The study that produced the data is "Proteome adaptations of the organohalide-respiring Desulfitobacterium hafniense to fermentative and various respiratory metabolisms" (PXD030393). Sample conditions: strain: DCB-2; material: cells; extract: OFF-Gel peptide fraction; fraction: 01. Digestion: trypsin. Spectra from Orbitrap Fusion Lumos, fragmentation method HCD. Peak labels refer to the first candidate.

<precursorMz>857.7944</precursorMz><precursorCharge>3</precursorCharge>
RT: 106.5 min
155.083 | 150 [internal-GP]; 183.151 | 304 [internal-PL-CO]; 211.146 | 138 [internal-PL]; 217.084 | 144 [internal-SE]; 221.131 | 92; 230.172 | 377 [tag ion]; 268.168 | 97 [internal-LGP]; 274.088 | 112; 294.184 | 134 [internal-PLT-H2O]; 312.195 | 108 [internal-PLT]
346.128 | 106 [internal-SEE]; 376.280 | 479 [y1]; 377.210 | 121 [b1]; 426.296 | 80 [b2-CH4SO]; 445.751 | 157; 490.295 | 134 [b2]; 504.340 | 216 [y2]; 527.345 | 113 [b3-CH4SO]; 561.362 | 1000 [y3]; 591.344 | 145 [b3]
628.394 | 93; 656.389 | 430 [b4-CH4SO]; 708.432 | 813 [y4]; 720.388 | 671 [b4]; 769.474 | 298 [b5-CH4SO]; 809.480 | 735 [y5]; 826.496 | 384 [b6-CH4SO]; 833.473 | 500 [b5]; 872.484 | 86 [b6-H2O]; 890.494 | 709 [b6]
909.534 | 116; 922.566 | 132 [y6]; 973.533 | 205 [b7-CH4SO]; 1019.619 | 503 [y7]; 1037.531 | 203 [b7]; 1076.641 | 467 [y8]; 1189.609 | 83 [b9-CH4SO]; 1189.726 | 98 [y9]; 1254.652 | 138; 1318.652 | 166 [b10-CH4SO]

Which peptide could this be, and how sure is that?
[TMT6plex]-M[Oxidation]ITELGM[Oxidation]SEELGPLTFGQK[TMT6plex]
Conf.: 99%

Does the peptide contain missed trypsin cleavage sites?
Zero.

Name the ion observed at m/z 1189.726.
The identity of the m/z 1189.726 peak is y9: the last 9 residues (LGPLTFGQK), charge 1+.

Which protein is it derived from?
ATP-dependent zinc metalloprotease FtsH (ftsH, B8FZD0), residues 506 to 524.

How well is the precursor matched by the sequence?
The expected m/z is 857.7865, making the error +9.2 ppm.